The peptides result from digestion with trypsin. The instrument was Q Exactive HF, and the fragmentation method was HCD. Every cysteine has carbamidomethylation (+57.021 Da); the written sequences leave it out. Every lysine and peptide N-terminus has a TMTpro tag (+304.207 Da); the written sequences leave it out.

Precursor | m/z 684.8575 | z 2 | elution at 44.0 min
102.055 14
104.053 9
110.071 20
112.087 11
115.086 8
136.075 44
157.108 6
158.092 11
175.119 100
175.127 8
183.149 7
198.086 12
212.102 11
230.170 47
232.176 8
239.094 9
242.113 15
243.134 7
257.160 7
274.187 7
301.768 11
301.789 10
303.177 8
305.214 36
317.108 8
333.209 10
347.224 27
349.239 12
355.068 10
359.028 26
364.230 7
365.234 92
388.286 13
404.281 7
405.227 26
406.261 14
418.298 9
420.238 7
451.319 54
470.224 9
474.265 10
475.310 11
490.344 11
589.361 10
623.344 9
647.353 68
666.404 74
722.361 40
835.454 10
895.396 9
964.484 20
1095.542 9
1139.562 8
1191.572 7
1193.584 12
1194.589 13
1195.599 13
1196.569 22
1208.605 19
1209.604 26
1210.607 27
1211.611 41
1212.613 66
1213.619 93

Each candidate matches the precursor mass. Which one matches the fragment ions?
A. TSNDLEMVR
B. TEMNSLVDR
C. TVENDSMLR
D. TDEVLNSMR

A, which is TSNDLEMVR.

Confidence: firm, 99%
Assignments: {"102.06": "immonium E", "104.05": "immonium M", "112.09": "immonium R-NH3", "157.11": "y1-H2O", "158.09": "y1-NH3", "175.12": "y1", "257.16": "y2-NH3", "274.19": "y2", "305.21": "whole tag", "317.11": "int. SND", "405.23": "y3", "406.26": "b1", "647.35": "y5", "722.36": "b4", "835.45": "b5", "964.48": "b6", "1095.54": "b7", "1194.59": "b8", "1195.60": "b8 13C"}